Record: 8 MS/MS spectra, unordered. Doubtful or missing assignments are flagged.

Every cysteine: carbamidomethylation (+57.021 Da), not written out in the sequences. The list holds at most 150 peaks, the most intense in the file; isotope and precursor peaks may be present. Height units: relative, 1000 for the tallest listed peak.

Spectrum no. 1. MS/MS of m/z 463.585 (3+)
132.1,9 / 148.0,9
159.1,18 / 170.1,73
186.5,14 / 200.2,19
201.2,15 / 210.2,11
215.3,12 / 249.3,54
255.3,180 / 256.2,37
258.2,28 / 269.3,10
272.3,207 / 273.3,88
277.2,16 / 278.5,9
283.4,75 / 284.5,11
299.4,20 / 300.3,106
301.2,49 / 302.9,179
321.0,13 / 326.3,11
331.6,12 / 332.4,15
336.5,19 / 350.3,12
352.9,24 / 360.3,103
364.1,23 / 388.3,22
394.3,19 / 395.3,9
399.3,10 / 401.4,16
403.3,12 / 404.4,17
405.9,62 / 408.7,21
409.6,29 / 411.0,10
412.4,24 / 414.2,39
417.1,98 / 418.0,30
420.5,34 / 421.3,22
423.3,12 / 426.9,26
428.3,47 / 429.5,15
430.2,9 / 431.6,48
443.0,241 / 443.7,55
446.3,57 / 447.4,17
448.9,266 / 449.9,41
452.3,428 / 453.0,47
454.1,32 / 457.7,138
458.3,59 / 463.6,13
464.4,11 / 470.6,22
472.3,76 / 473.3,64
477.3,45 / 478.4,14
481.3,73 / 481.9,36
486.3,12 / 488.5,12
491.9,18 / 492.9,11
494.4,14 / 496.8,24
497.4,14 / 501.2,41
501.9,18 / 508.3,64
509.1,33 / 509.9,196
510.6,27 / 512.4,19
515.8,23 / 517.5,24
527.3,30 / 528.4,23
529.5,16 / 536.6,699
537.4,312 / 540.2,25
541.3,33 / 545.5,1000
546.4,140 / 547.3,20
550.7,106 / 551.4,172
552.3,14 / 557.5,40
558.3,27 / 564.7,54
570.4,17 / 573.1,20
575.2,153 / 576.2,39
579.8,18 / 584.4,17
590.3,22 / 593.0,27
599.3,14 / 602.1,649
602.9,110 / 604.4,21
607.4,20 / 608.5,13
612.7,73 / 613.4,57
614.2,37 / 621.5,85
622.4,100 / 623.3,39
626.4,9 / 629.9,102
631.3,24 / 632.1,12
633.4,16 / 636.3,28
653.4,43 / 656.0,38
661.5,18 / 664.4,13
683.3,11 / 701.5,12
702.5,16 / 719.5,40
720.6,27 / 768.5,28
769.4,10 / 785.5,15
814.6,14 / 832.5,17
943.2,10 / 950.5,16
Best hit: unidentified

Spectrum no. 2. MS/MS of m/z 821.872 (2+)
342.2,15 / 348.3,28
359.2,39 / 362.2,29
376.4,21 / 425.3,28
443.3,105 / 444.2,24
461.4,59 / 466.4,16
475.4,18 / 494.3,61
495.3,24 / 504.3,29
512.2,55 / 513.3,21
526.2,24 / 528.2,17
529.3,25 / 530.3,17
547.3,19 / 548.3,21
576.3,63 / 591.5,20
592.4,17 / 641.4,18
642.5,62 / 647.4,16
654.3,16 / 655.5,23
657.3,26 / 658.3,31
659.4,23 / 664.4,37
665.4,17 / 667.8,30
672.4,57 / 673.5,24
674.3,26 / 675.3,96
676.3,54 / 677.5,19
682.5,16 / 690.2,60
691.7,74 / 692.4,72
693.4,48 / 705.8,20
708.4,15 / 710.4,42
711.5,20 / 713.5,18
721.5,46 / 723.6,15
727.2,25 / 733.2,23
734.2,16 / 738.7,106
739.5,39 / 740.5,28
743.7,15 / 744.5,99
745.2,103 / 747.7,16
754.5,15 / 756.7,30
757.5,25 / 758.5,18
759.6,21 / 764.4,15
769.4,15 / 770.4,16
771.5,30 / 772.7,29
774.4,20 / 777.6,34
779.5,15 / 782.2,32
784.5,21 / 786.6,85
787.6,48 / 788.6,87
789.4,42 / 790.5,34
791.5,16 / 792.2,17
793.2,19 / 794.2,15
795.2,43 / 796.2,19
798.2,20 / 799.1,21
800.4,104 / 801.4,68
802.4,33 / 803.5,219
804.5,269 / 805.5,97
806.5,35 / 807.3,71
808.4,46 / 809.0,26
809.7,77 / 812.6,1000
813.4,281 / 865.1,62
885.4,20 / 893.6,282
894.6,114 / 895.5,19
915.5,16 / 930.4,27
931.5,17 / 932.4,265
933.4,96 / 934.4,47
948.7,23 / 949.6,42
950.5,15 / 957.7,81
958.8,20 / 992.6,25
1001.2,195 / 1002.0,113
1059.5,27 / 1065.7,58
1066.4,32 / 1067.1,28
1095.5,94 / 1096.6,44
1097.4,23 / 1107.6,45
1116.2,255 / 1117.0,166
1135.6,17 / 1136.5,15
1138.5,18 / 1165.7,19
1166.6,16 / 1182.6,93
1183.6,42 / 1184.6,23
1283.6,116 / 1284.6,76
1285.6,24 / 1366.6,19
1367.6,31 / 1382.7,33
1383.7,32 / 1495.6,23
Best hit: no reliable match

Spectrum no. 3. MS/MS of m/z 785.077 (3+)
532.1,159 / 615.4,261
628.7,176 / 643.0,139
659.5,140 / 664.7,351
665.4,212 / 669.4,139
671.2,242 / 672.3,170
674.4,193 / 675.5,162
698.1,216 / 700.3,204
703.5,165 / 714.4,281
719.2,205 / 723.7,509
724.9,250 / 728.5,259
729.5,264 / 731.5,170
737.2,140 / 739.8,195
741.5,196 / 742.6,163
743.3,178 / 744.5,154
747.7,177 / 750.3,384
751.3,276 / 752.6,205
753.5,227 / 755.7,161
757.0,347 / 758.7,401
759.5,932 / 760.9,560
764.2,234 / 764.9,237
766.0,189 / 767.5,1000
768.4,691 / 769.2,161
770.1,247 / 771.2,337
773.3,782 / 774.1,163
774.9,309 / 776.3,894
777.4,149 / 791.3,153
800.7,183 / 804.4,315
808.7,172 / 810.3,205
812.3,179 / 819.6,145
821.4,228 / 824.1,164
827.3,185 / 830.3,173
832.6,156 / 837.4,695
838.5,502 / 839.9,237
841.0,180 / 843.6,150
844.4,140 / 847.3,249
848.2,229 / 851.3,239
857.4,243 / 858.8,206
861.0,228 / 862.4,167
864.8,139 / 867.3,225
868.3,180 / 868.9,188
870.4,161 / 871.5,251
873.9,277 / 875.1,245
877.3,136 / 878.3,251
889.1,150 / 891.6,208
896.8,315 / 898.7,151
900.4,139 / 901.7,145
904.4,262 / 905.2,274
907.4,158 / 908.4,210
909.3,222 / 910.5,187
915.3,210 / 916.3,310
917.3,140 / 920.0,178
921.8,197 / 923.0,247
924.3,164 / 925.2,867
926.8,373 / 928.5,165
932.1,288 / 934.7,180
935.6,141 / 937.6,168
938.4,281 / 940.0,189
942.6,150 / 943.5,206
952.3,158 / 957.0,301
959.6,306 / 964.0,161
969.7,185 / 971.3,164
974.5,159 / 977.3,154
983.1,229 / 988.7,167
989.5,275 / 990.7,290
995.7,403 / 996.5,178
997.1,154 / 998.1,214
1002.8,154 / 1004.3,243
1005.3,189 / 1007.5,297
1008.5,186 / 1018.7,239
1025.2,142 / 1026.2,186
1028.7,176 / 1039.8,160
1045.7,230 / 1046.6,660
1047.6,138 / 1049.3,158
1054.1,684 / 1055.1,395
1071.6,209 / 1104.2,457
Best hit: not identified

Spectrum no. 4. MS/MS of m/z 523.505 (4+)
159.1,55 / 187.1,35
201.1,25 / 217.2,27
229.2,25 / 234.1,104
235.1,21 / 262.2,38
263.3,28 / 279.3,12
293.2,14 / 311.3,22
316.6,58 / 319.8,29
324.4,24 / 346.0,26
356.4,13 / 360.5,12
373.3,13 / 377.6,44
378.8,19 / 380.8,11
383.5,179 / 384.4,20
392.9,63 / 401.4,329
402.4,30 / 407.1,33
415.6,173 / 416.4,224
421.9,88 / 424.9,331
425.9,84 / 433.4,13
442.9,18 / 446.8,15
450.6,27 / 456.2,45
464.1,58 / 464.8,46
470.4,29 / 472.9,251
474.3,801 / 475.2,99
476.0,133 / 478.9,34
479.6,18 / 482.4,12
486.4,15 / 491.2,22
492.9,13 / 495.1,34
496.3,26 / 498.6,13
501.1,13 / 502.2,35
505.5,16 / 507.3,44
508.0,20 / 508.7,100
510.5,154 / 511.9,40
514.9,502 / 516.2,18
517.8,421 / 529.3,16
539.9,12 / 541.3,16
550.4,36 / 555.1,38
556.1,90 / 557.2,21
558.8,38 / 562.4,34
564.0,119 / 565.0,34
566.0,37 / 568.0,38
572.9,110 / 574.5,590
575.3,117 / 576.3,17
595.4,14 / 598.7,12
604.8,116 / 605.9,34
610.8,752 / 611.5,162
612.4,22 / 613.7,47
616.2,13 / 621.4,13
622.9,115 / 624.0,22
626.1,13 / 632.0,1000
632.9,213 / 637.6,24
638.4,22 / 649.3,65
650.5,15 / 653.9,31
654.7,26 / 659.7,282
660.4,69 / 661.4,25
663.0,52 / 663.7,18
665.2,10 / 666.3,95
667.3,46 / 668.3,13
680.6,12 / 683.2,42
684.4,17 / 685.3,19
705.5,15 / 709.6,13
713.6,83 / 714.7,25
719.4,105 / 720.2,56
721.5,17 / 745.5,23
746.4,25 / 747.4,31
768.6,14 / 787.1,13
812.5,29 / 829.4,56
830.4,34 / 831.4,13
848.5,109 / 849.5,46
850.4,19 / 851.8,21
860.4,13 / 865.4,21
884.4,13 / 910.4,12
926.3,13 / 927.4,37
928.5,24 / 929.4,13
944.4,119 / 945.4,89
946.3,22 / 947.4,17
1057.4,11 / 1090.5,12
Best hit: QDVTSQTALIHGFEDSQSK
Conf.: very low, 25%
Competing matches: other, medium, 75%
Fragment annotation: 234.1 [y2]; 564.0 [y5]; 517.8 [y9 2+]; 574.5 [y10 2+]; 383.5 [y10 3+]; 666.3 [y12 2+]; 944.4 [b9]; 472.9 [b9 2+]; 508.7 [y9-H2O 2+]; 416.4 [b8 2+ or a4]; 565.0 [y5 isotope]; 945.4 [b9 isotope]

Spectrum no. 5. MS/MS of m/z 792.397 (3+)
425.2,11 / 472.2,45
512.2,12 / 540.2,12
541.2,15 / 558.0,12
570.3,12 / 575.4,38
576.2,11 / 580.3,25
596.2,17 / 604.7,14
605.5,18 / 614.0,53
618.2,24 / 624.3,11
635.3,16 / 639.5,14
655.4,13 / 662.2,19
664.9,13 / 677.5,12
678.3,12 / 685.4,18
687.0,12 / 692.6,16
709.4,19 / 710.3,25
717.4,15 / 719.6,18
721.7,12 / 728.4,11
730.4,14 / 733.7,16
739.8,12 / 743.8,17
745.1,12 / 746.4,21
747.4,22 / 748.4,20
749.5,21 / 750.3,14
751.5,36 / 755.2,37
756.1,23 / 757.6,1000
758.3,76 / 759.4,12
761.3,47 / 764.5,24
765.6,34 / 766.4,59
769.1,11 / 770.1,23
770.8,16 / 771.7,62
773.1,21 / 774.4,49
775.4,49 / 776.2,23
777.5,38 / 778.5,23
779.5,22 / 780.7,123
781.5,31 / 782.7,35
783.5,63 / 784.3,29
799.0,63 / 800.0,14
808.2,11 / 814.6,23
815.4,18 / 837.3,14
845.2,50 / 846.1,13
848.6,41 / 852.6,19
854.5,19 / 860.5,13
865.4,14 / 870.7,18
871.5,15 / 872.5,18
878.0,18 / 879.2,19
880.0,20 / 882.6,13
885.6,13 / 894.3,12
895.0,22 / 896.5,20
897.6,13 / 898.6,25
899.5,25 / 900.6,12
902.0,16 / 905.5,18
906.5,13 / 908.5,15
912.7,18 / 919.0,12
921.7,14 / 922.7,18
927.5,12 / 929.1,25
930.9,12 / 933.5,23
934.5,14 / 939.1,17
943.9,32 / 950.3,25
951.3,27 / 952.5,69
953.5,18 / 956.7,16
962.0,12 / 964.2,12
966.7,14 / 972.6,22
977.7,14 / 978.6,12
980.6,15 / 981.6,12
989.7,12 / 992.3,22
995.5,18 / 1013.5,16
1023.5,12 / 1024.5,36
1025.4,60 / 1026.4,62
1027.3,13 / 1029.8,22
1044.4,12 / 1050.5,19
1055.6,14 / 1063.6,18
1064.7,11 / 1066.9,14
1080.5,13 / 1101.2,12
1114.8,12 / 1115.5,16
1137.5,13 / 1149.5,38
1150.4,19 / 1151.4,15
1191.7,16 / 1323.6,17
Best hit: no reliable match

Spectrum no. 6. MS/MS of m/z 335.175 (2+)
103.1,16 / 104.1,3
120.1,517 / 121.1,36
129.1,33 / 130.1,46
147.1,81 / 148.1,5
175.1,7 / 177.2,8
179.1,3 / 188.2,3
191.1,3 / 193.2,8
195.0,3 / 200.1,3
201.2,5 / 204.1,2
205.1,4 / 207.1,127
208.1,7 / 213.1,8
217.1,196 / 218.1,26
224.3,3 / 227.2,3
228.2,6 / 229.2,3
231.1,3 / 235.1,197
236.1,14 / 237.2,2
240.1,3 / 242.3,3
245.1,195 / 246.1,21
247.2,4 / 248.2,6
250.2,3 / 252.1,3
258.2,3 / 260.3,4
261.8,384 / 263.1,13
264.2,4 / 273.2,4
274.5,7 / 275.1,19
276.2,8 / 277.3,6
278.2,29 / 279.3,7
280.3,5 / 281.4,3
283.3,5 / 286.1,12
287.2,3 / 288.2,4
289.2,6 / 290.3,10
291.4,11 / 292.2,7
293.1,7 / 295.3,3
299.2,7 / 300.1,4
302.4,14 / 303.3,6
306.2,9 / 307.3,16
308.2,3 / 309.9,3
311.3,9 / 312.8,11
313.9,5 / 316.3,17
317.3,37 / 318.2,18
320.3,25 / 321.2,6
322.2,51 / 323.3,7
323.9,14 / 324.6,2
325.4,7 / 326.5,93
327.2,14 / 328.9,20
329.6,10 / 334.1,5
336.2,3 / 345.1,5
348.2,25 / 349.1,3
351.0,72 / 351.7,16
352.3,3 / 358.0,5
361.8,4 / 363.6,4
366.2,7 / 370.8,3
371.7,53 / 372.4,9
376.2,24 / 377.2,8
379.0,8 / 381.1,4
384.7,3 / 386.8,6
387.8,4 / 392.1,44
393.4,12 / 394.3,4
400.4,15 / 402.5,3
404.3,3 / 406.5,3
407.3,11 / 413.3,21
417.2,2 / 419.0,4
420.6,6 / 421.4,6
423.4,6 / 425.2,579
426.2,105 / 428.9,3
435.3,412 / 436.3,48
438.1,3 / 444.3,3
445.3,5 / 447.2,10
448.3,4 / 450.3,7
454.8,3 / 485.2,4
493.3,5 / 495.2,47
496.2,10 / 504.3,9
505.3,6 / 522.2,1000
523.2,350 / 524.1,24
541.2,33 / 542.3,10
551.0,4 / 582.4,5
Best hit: no reliable match

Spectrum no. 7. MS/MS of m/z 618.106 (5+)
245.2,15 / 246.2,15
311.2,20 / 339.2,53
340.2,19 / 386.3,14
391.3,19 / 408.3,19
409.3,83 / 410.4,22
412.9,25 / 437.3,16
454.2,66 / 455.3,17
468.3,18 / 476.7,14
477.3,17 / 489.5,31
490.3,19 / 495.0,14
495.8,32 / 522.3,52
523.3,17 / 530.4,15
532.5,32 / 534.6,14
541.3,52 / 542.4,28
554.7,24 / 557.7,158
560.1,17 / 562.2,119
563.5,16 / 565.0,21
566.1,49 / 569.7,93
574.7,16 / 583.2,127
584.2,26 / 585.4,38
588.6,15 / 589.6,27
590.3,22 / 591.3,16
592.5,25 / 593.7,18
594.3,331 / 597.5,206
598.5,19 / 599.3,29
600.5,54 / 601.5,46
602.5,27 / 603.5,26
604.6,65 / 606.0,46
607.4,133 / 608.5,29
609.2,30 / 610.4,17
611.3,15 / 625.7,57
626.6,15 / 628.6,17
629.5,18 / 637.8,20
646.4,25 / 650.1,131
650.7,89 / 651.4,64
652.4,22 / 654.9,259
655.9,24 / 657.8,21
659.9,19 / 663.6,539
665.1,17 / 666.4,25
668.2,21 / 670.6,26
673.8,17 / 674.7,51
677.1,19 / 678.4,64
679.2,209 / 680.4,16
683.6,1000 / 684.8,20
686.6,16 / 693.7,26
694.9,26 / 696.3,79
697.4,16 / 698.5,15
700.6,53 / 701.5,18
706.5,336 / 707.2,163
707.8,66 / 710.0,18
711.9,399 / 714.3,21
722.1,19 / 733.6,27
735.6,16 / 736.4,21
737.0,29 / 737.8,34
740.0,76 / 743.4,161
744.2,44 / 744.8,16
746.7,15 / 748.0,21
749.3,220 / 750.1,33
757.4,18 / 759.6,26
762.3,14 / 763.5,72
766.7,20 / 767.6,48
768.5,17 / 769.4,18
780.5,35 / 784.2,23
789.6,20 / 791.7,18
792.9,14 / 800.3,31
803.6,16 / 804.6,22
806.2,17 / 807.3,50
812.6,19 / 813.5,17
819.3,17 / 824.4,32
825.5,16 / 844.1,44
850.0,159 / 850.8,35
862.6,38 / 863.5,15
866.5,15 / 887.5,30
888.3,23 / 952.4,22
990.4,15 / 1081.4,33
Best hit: no reliable match

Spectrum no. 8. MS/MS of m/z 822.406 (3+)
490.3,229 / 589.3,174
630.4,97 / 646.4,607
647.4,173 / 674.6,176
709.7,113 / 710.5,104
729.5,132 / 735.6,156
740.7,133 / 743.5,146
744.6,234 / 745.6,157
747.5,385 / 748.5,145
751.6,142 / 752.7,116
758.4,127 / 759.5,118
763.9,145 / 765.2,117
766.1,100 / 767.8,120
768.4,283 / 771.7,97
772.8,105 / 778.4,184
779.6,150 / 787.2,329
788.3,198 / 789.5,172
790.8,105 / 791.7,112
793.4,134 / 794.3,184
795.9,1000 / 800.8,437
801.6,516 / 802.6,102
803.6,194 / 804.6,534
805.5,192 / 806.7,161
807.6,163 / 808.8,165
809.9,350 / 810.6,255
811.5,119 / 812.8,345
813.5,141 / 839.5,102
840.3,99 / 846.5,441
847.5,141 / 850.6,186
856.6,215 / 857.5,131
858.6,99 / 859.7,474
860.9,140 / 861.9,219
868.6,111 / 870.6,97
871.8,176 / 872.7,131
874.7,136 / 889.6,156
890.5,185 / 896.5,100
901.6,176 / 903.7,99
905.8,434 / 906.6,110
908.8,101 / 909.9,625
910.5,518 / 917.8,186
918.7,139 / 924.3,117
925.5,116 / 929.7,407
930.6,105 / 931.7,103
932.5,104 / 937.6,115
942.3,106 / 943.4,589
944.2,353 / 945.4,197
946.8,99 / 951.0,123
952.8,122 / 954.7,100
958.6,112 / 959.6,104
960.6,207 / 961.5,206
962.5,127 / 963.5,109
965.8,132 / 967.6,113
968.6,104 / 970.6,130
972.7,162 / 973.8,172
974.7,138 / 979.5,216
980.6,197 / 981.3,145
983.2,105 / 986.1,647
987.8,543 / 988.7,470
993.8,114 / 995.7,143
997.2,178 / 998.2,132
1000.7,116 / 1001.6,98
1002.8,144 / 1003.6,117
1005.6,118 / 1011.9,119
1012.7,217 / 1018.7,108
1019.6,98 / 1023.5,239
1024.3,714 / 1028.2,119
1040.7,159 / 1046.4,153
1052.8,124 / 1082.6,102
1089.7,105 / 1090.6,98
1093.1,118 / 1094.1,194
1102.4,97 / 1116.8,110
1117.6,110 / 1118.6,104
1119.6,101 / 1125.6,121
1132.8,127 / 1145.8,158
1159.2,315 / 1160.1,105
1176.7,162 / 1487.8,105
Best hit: no confident match

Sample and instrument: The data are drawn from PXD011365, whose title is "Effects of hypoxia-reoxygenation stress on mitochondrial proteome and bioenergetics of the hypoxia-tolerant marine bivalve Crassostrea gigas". The specimen is from Magallana gigas. Digestion protease: trypsin. Fragment masses are of low resolution, good to about 0.5 m/z.